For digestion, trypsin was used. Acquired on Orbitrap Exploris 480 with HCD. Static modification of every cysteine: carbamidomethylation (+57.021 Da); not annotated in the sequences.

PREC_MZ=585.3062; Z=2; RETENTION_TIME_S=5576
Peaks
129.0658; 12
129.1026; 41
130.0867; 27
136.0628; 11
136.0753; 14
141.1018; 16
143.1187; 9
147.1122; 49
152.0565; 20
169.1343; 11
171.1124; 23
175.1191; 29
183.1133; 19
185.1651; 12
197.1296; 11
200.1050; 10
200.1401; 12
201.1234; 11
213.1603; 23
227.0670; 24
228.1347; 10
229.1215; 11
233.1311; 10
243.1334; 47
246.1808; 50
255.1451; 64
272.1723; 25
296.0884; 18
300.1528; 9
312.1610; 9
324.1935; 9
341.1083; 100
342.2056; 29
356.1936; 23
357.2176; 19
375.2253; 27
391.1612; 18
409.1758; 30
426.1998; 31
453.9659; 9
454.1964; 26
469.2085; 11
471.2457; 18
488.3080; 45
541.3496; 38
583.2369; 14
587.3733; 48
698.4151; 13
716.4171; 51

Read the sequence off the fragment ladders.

Precursor m/z 585.3062, charge 2+, neutral mass 1168.598 Da.

y ladder (C-terminus first), start = water + proton (19.018):
y1 147.1122: +128.0944 = K
y2 246.1808: +99.0686 = V
y3 375.2253: +129.0445 = E
y4 488.3080: +113.0827 = L/I
y5 587.3733: +99.0653 = V
y6 716.4171: +129.0438 = E
Subtract the last y ion from the whole peptide (MH+): 453.19 = a gap that this step does not resolve

Start at 1.007 (a proton) and follow the b series from the N-terminus:
b? 227.0670: +226.0597 = a gap that this step does not resolve
b? 341.1083: +114.0413 = N
b? 454.1964: +113.0881 = L/I
b? 583.2369: +129.0405 = E

From these steps alone: <226.0597>NLEVLEVK. Read L as L or I.

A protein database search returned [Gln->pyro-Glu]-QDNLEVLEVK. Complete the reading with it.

Gap 226.0597 -> [Gln->pyro-Glu]-QD (226.059)
Calculated mass 1168.598 Da; observed 1168.598 Da.

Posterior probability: 0.99
Labelled peaks:
129.1026: y1-H2O
130.0867: y1-NH3
147.1122: y1
185.1651: int. VL-CO
200.1401: int. NL-CO
213.1603: int. VL
227.0670: b2
228.1347: int. NL
243.1334: int. LE
246.1808: y2
341.1083: b3
357.2176: y3-H2O
375.2253: y3
426.1998: a4
454.1964: b4
471.2457: int. EVLE
488.3080: y4
583.2369: b5
587.3733: y5
698.4151: y6-H2O
716.4171: y6